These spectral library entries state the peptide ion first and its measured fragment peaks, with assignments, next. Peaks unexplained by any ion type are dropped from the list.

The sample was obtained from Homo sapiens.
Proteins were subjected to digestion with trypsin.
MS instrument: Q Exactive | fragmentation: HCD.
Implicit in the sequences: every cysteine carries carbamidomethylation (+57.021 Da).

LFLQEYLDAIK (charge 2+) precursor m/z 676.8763
| 120.080 | 912 | = immonium F
| 129.102 | 87 | = y1-H2O+
| 136.075 | 607 | = immonium Y
| 147.112 | 171 | = y1+
| 233.164 | 999 | = a2+
| 242.149 | 162 | = internal-LQ
| 258.107 | 83 | = internal-QE
| 261.159 | 641 | = b2+
| 300.154 | 97 | = internal-LDA
| 331.233 | 186 | = y3+
| 392.180 | 82 | = internal-YLD
| 446.260 | 142 | = y4+
| 463.216 | 89 | = internal-YLDA
| 559.344 | 98 | = y5+
| 722.408 | 185 | = y6+
| 851.449 | 296 | = y7+
| 962.480 | 180 | = y8-NH3+
| 979.502 | 196 | = y8+
| 1092.585 | 256 | = y9+
Conf.: confident